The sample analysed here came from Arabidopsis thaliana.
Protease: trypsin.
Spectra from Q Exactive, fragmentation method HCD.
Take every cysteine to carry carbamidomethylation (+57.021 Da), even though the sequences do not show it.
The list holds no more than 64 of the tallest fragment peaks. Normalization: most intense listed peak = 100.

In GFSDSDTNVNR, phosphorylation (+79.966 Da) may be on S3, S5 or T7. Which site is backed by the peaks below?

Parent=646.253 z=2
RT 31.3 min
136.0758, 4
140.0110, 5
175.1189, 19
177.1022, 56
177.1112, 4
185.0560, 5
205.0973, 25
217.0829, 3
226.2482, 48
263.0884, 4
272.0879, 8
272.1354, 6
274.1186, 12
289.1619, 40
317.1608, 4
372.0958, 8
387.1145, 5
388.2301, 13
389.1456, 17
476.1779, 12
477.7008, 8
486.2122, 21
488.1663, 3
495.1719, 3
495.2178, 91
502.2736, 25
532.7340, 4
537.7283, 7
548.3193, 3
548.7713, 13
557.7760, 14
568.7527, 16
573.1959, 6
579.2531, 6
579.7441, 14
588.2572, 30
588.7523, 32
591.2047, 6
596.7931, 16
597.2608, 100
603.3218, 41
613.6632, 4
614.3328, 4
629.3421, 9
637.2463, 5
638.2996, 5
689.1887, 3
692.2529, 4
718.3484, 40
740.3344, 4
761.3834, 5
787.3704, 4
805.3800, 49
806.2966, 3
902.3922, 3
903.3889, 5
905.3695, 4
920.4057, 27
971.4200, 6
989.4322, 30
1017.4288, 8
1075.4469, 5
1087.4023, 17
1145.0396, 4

Modification site S3, peptide GFS(ph)DSDTNVNR. Checked against b3 at 372.0958, y7 at 805.3800 and y8 at 920.4057: S3 fits, no fit for S5. When tested against y5 at 603.3218, y6 at 718.3484 and y7 at 805.3800, the placement at S3 holds and the placement at T7 does not.

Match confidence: 0.99
Fragment ions: y1 = 175.12; a2 = 177.10; b2 = 205.10; int DT = 217.08; y2-17 = 272.14; b3-98 = 274.12; y2 = 289.16; b3 = 372.10; y3 = 388.23; b4-98 = 389.15; b5-98 = 476.18; y9-98^2 = 495.22; y4 = 502.27; y10-98^2 = 568.75; b6-98 = 591.20; parent-98^2 = 597.26; y5 = 603.32; parent-18^2 = 637.25; b6 = 689.19; b7-98 = 692.25; y6 = 718.35; y7-18 = 787.37; y7 = 805.38; b8-98 = 806.30; y8-18 = 902.39; y8-17 = 903.39; b9-98 = 905.37; y8 = 920.41; y9-98 = 989.43; y9 = 1087.40